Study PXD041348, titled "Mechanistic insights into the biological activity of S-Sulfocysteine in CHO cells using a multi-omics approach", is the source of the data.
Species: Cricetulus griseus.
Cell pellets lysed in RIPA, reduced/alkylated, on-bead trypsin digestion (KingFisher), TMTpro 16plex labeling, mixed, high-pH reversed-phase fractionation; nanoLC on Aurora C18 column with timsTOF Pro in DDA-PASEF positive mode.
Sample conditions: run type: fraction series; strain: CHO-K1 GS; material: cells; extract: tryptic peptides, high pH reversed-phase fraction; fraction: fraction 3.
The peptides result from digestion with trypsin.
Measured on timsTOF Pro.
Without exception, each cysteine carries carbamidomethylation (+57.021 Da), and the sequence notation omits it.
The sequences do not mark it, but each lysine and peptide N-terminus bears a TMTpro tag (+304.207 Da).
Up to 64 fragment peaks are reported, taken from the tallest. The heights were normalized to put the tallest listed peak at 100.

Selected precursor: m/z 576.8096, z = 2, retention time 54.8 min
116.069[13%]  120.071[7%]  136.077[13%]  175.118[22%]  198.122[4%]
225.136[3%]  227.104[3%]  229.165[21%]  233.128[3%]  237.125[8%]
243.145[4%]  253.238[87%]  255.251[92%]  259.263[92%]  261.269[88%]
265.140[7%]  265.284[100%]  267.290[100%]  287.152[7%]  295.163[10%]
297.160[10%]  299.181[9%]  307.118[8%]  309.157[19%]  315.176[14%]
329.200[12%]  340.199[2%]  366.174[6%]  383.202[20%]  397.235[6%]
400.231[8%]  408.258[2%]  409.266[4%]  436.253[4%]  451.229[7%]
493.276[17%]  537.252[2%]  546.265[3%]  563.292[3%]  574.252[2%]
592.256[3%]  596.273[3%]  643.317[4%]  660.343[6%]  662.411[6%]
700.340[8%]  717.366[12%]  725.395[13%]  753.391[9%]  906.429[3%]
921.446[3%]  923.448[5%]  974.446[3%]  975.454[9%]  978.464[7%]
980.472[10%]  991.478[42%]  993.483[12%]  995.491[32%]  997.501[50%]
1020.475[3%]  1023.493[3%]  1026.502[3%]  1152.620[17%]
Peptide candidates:
1. MGPYPQR (probable, 90%)
Formula: C45[13C]7H82N12[15N]2O13S; Calculated monoisotopic mass: 1151.6082 Da; Precursor error: -3.1 ppm; Cleavages seen: 5 of 6; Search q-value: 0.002; Measured neutral mass: 1151.605 Da
Annotated peaks:
175.118,y1+
400.231,y3+
563.292,y4+
660.343,y5+
717.366,y6+
436.253,b1+
493.276,b2+
753.391,b4+
383.202,y3-NH3+
546.265,y4-NH3+
643.317,y5-NH3+
700.340,y6-NH3+
408.258,a1+
725.395,a4+
1152.620,parent+
136.077,imm. Y